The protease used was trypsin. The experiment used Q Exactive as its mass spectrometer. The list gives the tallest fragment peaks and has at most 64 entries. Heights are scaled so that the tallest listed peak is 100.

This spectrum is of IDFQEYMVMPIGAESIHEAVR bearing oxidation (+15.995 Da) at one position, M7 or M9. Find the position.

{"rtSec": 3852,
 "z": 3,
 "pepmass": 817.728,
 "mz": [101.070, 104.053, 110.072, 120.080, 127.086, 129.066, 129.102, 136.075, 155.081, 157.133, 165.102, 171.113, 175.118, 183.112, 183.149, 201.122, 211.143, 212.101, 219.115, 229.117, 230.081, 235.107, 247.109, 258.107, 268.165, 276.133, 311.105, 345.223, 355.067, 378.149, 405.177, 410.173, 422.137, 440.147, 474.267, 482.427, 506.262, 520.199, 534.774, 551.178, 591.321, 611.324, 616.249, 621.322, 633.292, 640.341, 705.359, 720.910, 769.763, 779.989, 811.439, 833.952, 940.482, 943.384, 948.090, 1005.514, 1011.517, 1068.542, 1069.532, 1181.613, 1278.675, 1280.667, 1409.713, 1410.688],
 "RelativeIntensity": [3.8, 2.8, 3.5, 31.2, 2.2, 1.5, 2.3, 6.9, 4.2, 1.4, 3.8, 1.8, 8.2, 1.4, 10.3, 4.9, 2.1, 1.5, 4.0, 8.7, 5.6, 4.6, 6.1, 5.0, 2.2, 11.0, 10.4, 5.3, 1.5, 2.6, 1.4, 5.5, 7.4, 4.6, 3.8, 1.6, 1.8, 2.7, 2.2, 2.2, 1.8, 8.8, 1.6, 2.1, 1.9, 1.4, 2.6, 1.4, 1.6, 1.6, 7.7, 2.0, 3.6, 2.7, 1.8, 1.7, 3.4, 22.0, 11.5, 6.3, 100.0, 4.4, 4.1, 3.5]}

With the modification at M7, the peptide reads IDFQEYM[+15.9949]VMPIGAESIHEAVR. Modification at M7 explains y13²⁺ at 705.359, b7 at 943.384 and y13 at 1409.713; modification at M9 does not.

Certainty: 0.99
Marked peaks:
- y12, 1278.675
- Imm-F, 120.080
- y10, 1068.542
- internal FQ, 276.133
- internal YM[+15.9949], 311.105
- internal PI-CO, 183.149
- y5, 611.324
- b2, 229.117
- y1, 175.118
- y7, 811.439
- internal EYM[+15.9949]-H2O, 422.137
- Imm-Y, 136.075
- y11, 1181.613
- internal M[+15.9949]V, 247.109
- internal YM[+15.9949]V, 410.173
- y3, 345.223
- internal QE, 258.107
- a2, 201.122
- internal EYM[+15.9949], 440.147
- y13, 1409.713
- internal M[+15.9949]V-CO, 219.115
- y4, 474.267
- Imm-Q, 101.070
- y8, 940.482
- Imm-H, 110.072
- y9, 1011.517
- Imm-M, 104.053
- b7, 943.384
- internal DFQE, 520.199
- y13²⁺, 705.359
- internal M[+15.9949]VM, 378.149
- y10²⁺, 534.774
- internal PIG, 268.165
- internal PI, 211.143
- y11²⁺, 591.321
- internal IG, 171.113
- y9²⁺, 506.262
- internal GA, 129.066
- internal FQE, 405.177